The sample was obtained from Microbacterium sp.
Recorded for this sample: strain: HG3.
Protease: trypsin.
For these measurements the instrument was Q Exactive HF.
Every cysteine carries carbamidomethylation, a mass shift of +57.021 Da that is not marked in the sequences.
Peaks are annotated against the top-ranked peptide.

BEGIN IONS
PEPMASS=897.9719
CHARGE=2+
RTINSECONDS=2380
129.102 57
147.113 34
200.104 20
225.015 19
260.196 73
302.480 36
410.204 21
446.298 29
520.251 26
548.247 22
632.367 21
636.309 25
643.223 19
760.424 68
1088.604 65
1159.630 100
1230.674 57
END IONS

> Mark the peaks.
[(129.102, "y(1)-H2O"), (147.113, "y(1)"), (200.104, "b(2)"), (260.196, "y(2)"), (410.204, "b(4)-H2O"), (446.298, "y(4)"), (548.247, "b(5)-NH3"), (632.367, "y(6)"), (636.309, "b(6)"), (760.424, "y(8)"), (1088.604, "y(11)"), (1159.630, "y(12)"), (1230.674, "y(13)")]

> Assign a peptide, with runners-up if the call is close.
QAIDHAASQLGAGESVIK (confidence 99%)

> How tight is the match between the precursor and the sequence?
Theoretical m/z = 897.9709, thus error = +1.2 ppm.

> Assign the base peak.
m/z 1159.630 is due to y(12), that is, the last 12 residues (ASQLGAGESVIK), charge 1+.

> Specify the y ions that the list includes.
y1, y2, y4, y6, y8, y11, y12 and y13.

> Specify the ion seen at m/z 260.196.
m/z 260.196 = y(2); the last 2 residues (IK), charge 1+.